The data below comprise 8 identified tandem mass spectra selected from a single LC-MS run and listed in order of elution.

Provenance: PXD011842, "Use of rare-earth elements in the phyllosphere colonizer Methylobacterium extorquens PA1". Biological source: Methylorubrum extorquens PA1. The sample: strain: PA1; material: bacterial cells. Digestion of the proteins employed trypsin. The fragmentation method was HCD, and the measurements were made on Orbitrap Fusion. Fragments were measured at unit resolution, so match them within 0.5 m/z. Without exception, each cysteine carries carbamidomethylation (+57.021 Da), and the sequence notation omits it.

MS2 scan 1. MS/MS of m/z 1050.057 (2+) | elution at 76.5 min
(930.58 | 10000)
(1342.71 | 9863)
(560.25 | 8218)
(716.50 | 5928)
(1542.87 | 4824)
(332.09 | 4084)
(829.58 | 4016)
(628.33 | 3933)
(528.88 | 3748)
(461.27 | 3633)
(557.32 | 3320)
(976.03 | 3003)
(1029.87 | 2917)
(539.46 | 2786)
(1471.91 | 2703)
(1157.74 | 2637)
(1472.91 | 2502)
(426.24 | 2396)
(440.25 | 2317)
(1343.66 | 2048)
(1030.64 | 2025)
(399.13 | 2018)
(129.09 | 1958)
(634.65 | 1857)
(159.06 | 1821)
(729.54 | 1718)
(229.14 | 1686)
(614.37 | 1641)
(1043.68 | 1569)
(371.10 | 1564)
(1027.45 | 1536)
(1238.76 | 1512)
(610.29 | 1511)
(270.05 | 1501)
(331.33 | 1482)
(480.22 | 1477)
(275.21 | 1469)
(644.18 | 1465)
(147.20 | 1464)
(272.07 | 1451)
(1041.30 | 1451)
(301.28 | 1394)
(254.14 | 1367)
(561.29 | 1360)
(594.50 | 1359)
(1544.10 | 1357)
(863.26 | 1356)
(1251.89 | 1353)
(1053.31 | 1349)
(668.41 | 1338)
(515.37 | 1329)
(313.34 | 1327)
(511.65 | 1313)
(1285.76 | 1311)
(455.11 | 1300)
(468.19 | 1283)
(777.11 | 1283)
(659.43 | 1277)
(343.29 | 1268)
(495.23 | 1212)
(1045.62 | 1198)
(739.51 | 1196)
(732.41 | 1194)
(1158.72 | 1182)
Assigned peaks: 147.20 is y1 +K, 275.21 is y2 +Q, 332.09 is y3 +G, 461.27 is y4 +E, 560.25 is y5 +V, 659.43 is y6 +V, 716.50 is y7 +G, 829.58 is y8 +L, 930.58 is y9 +T, 1029.87 is y10 +V, 515.37 is y10^2, 1157.74 is y11 +Q, 1285.76 is y12 +Q, 1342.71 is y13 +G, 1471.91 is y14 +E, 1542.87 is y15 +A, 129.09 is b2 +AG, 557.32 is b6, 628.33 is b7 +A, 426.24 is b5-18, 539.46 is b6-18, 610.29 is b7-18, 739.51 is b8-18, 729.54 is a8, 1041.30 is precursor-18^2, 561.29 is y5 M+1, 1158.72 is y11 M+1, 1343.66 is y13 M+1, 1472.91 is y14 M+1
Peptide call: AGLDSLAEGQQVTLGVVEGQK [99%]
Calculated mass: 2098.0906 Da
Explained intensity: 62%
Residues the ladder does not order: A1-G2, L3-L6

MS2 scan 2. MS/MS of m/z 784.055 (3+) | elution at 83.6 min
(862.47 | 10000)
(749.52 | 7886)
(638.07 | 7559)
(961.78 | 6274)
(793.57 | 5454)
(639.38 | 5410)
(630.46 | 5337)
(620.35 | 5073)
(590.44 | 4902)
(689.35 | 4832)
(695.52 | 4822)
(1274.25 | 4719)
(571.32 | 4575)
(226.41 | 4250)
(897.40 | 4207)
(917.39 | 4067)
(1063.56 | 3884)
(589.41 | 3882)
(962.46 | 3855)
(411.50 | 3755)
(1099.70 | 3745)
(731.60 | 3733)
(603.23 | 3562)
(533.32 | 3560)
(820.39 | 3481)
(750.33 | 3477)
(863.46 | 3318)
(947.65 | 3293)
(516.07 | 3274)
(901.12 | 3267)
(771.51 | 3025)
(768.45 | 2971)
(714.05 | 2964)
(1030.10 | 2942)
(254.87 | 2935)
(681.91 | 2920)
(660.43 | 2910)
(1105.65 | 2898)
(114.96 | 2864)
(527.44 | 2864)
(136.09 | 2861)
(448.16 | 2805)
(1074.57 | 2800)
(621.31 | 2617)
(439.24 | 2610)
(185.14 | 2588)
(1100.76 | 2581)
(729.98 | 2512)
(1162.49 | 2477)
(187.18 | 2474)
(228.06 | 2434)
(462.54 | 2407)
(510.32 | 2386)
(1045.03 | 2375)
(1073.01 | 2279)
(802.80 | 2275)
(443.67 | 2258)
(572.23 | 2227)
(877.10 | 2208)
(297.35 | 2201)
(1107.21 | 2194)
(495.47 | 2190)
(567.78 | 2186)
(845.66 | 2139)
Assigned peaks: 533.32 is y5, 620.35 is y6 +S, 749.52 is y7 +E, 862.47 is y8 +L, 1074.57 is y10 +LV, 136.09 is b2^2 +NR, 590.44 is b5 +DGF, 689.35 is b6 +V, 820.39 is b7 +M, 439.24 is b8^2 +G, 1063.56 is b10 +EG, 567.78 is b11^2 +A, 603.23 is b12^2 +A, 695.52 is b14^2 +AL, 621.31 is y6 M+1, 750.33 is y7 M+1, 863.46 is y8 M+1
Peptide call: NRDGFVMGEGAAALVLESAESAR [99%]
Calculated mass: 2349.1383 Da
Explained intensity: 32%
Residues the ladder does not order: N1-R2, D3-F5, E9-G10, A19-R23

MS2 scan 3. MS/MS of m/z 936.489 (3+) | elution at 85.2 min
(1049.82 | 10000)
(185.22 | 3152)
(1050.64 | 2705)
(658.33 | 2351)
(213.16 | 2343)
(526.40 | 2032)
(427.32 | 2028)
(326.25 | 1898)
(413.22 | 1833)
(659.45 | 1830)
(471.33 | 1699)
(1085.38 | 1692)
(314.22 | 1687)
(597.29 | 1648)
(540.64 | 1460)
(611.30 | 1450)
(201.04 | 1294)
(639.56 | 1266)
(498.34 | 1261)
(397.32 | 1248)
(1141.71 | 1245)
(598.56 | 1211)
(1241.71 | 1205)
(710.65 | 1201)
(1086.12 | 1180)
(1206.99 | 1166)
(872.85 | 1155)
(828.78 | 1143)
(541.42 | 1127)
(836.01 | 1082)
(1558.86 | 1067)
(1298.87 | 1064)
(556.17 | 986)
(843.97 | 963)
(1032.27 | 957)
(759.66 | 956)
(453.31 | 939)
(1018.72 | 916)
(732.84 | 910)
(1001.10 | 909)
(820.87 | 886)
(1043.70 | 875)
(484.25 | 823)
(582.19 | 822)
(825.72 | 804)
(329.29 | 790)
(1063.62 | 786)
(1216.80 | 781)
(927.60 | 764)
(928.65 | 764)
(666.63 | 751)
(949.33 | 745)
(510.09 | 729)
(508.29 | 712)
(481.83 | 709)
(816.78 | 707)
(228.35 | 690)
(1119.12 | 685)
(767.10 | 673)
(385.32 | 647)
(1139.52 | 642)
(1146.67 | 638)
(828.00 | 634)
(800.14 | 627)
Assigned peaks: 658.33 is y5, 1001.10 is y18^2, 1049.82 is y19^2 +P, 1085.38 is y20^2 +A, 1141.71 is y21^2 +L, 1241.71 is y23^2 +AE, 213.16 is b2 +VI, 326.25 is b3 +L, 397.32 is b4 +A, 526.40 is b5 +E, 639.56 is b6 +L, 927.60 is y17-18^2, 508.29 is b5-18, 1558.86 is b15-17, 185.22 is a2, 498.34 is a5
Peptide call: VILAELAPEGEKPDLSTGDLTPWAER [90%]
Calculated mass: 2806.4389 Da
Explained intensity: 39%
Residues the ladder does not order: V1-I2, E9-T21, P22-R26

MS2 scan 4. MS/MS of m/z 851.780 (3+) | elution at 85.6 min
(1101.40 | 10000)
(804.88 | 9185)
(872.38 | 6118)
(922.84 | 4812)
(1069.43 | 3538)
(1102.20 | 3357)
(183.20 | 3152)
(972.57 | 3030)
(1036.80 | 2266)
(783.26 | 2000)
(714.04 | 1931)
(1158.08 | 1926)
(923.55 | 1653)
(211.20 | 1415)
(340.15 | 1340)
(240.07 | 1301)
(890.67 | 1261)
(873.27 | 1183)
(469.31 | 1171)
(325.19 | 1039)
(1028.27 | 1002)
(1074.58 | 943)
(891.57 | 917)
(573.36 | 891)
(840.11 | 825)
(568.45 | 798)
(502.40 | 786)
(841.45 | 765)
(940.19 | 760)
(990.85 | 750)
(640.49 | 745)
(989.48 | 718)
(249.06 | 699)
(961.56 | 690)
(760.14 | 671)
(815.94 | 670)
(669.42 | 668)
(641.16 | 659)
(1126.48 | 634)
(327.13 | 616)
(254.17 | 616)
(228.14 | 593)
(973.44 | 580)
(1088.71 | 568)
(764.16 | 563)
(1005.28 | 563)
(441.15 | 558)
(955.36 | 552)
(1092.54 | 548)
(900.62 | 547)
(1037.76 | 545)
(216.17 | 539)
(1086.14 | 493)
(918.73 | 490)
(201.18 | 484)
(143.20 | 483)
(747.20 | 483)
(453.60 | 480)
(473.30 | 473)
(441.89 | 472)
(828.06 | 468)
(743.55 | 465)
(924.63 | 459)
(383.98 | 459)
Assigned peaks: 872.38 is y15^2, 922.84 is y16^2 +T, 1036.80 is y18^2 +EV, 1101.40 is y19^2 +E, 1158.08 is y20^2 +I, 143.20 is b2 +AA, 240.07 is b3 +P, 669.42 is y6-17, 325.19 is a4
Peptide call: AAPIEEVTPGM(ox)IDREIEAVELVR [85%]
Calculated mass: 2552.3156 Da
Explained intensity: 32%
Residues the ladder does not order: E6-V7, P9-R23

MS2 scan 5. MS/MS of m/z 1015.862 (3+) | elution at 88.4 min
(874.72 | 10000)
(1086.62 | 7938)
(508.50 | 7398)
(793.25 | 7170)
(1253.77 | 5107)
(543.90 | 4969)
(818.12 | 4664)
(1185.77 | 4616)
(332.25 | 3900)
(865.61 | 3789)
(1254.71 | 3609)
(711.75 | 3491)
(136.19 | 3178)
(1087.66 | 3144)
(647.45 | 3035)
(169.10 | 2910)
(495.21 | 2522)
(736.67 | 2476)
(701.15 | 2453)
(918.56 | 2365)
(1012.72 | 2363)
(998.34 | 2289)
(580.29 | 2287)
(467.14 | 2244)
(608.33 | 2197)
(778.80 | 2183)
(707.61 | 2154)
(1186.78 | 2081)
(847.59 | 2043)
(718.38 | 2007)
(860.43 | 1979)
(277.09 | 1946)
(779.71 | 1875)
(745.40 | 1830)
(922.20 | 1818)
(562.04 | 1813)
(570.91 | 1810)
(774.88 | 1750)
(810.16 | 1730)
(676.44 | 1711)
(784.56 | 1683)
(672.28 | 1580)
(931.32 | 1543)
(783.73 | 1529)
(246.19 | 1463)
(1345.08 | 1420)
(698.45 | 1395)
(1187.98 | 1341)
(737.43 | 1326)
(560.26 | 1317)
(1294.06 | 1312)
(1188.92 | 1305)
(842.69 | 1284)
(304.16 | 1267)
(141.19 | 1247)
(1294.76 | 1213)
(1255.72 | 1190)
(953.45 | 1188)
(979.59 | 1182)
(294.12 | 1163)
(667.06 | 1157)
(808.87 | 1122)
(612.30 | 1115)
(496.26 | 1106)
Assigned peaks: 246.19 is y2 +AR, 560.26 is y5 +SNL, 647.45 is y6 +S, 718.38 is y7 +A, 847.59 is y8 +E, 918.56 is y9 +A, 508.50 is y10^2 +P, 1086.62 is y11 +A, 543.90 is y11^2, 1185.77 is y12 +V, 953.45 is y18^2, 570.91 is b10^2, 711.75 is b13^2 +LPA, 793.25 is b14^2 +Y, 874.72 is b15^2 +Y, 931.32 is b16^2 +I, 865.61 is b15-18^2, 922.20 is b16-18^2, 1253.77 is b11 or y23^2, 136.19 is immonium Y, 1087.66 is y11 M+1, 1186.78 is y12 M+1
Peptide call: EISLPHTQYALPAYYIVAPAEASSNLAR [98%]
Calculated mass: 3044.5607 Da
Explained intensity: 51%
Residues the ladder does not order: E1-A10, L11-A13, S24-L26, A27-R28

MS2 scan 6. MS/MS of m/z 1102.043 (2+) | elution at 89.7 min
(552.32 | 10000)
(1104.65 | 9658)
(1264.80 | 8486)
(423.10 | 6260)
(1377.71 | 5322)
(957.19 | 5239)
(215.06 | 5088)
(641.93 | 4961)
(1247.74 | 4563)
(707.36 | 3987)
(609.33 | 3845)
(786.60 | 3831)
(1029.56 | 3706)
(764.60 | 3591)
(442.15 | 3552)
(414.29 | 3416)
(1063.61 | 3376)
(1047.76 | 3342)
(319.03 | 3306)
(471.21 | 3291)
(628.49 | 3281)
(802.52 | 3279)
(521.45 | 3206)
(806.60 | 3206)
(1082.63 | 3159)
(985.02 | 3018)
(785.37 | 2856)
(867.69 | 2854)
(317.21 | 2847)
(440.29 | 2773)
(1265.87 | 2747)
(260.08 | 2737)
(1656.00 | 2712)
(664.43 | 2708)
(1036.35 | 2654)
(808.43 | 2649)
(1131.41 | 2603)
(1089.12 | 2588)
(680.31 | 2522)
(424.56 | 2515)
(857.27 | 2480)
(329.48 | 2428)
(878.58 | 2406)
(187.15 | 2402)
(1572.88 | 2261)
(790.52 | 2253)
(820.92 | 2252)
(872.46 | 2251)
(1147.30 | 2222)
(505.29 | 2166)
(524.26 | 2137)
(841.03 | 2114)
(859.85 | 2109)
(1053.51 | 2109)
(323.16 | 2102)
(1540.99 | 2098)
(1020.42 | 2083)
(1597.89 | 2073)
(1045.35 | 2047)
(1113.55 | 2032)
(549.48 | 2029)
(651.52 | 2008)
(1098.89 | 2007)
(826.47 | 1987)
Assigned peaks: 260.08 is y2 +LK, 423.10 is y3 +Y, 552.32 is y4 +E, 651.52 is y5 +V, 764.60 is y6 +L, 1047.76 is y9 +PSV, 1104.65 is y10 +G, 1264.80 is y11 +C, 1377.71 is y12 +I, 1540.99 is y13 +Y, 1597.89 is y14 +G, 215.06 is b2 +TL, 549.48 is b5 +SSC, 826.47 is b8 +GGY, 790.52 is y14-18^2, 808.43 is b8-18, 187.15 is a2, 1265.87 is y11 M+1
Peptide call: TLSSCGGYICGPSVLVEYLK [99%]
Calculated mass: 2202.0701 Da
Explained intensity: 36%
Residues the ladder does not order: T1-L2, S3-C5, P12-V14, L19-K20

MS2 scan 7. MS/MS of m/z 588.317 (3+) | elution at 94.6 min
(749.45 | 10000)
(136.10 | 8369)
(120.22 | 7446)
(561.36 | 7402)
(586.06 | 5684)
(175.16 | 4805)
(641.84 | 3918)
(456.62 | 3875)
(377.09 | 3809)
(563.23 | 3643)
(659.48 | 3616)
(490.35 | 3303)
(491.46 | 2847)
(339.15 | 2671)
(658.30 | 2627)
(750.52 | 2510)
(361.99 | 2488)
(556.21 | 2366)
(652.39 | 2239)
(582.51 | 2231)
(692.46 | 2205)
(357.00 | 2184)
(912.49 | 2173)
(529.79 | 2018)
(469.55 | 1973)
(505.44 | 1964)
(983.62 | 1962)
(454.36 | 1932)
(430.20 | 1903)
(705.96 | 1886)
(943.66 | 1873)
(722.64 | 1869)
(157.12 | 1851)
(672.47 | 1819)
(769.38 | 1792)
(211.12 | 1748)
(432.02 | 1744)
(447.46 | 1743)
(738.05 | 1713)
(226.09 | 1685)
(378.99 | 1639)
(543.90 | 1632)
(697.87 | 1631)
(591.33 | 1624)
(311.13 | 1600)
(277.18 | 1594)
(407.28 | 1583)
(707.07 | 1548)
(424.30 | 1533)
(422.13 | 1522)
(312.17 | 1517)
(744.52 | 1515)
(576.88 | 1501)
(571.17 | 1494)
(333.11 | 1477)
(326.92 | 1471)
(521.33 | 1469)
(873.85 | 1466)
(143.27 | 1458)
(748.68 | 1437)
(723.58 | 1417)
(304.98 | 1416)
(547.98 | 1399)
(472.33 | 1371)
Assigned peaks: 175.16 is y1 +R, 377.09 is y3 +AM, 490.35 is y4 +L, 561.36 is y5 +A, 692.46 is y6 +M, 749.45 is y7 +G, 912.49 is y8 +Y, 983.62 is y9 +A, 769.38 is y15^2, 226.09 is b3 +GAP, 339.15 is b4 +L, 157.12 is y1-18, 472.33 is y4-18, 424.30 is a5, 582.51 is precursor-18^3, 136.10 is immonium Y, 750.52 is y7 M+1
Peptide call: GAPLIGVTAAYGMALAMR [99%]
Calculated mass: 1761.9270 Da
Explained intensity: 37%
Residues the ladder does not order: G1-P3, I5-A9, A16-M17

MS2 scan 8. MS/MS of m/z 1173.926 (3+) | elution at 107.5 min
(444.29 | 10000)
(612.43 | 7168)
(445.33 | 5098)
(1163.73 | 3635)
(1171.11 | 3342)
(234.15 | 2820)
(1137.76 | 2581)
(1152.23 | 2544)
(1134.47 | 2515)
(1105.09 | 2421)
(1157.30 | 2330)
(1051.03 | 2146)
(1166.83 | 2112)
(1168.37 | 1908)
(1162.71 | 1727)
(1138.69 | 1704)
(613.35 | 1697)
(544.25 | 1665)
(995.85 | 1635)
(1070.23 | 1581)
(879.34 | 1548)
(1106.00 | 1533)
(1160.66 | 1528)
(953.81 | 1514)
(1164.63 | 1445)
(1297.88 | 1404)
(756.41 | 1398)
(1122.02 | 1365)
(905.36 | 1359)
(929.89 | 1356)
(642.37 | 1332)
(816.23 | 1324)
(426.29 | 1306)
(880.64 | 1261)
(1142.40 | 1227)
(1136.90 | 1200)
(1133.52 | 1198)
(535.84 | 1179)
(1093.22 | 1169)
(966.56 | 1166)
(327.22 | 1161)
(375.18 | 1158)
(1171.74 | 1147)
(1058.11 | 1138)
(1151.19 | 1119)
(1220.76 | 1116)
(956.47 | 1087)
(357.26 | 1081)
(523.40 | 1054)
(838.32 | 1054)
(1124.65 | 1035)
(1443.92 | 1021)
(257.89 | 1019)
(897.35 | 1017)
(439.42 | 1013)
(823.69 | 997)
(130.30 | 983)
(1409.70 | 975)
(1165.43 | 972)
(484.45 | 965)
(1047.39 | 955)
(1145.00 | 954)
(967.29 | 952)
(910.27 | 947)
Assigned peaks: 234.15 is y2 +SK, 444.29 is y4 +PI, 612.43 is y6 +PA, 966.56 is y10, 1137.76 is y12 +GN, 756.41 is y15^2 +TCI, 544.25 is b6, 956.47 is b10, 1160.66 is b12 +GF, 1220.76 is b24^2, 426.29 is y4-18, 1171.74 is y23-18^2, 613.35 is y6 M+1, 1138.69 is y12 M+1
Peptide call: SGLQASLDALGFNLVGFGCTTCIGNSGPLPAPISK [90%]
Calculated mass: 3518.7538 Da
Explained intensity: 32%
Residues the ladder does not order: S1-S6, L7-L10, G11-F12, N13-T20, T21-I23, S26-L29, P30-A31, P32-I33, S34-K35